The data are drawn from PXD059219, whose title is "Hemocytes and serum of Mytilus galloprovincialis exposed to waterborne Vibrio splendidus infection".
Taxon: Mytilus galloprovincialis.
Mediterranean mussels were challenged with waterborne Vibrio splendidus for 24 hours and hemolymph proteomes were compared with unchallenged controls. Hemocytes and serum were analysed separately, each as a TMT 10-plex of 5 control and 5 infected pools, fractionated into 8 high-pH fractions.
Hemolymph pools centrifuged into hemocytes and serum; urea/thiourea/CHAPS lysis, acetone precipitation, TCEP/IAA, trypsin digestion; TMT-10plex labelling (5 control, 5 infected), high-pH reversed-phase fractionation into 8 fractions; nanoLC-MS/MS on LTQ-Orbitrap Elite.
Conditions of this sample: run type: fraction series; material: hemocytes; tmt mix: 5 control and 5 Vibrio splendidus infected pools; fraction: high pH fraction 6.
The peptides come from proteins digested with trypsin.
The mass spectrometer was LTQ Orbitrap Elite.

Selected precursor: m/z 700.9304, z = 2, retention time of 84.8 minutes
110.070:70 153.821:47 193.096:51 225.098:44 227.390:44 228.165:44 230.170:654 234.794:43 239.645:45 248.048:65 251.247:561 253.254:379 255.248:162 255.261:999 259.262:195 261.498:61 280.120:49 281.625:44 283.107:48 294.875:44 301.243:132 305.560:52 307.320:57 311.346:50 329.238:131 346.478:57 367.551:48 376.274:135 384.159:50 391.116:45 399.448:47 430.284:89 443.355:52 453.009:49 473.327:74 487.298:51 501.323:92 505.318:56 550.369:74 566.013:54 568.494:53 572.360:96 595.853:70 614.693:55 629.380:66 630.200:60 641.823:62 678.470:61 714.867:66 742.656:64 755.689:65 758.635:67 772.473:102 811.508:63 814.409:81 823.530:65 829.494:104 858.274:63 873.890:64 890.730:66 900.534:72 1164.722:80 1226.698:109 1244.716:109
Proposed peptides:
1. [TMT6plex]-VTAAGPGIEK[TMT6plex], very strong
Mods: a TMT 6/10/11-plex tag on the N-terminus and a TMT 6/10/11-plex tag on K10
Elemental formula: C57[13C]8H111N13[15N]2O18
Precursor error: +1.6 ppm
Matched intensity: 27%
Bond coverage: 7 of 9
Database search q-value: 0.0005
Precursor neutral mass: 1399.846 Da
Peak annotations: {"cleaved tag": 230.170, "a1": 301.243, "b1": 329.238, "y1": 376.274, "b2": 430.284, "a3": 473.327, "b3": 501.323, "y2": 505.318, "b4": 572.360, "b5": 629.380, "y5": 772.473, "y6": 829.494, "y7": 900.534}